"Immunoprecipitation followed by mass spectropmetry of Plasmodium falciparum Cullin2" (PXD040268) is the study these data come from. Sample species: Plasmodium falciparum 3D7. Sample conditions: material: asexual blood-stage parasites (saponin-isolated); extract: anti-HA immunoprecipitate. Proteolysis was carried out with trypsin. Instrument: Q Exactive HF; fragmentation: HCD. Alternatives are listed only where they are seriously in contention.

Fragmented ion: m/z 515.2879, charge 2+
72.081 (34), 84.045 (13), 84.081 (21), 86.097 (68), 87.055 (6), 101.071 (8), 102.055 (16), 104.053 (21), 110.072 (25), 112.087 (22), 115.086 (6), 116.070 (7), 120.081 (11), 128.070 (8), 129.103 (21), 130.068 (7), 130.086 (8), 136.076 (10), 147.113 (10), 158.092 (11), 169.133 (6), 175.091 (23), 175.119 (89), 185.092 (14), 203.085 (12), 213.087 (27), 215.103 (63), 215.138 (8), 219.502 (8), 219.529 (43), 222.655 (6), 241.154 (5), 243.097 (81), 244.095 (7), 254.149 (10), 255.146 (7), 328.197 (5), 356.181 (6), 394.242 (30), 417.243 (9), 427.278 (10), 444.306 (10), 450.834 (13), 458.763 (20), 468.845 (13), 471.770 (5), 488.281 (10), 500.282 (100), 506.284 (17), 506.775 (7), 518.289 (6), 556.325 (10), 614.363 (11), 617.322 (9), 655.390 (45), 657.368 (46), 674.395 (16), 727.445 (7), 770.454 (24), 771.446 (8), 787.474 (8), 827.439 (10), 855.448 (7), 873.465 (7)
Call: [Delta:H(2)C(2)]-SEITELRR
Confidence: 70%
Could also be: another sequence or form - 30%
Precursor neutral mass: 1028.561 Da
What each peak is: 84.045 = immonium E-H2O | 86.097 = immonium L/I | 102.055 = immonium E | 112.087 = immonium R-NH3 | 158.092 = y1-NH3 | 175.119 = y1 | 215.103 = a2 | 215.138 = internal IT | 243.097 = b2 | 356.181 = b3 | 394.242 = y6^2 | 427.278 = y3-NH3 | 444.306 = y3 | 458.763 = y7^2 | 500.282 = internal TELR | 506.284 = precursor-H2O^2 | 506.775 = precursor-NH3^2 | 556.325 = y4-NH3 | 657.368 = y5-NH3 | 674.395 = y5 | 770.454 = y6-NH3 | 787.474 = y6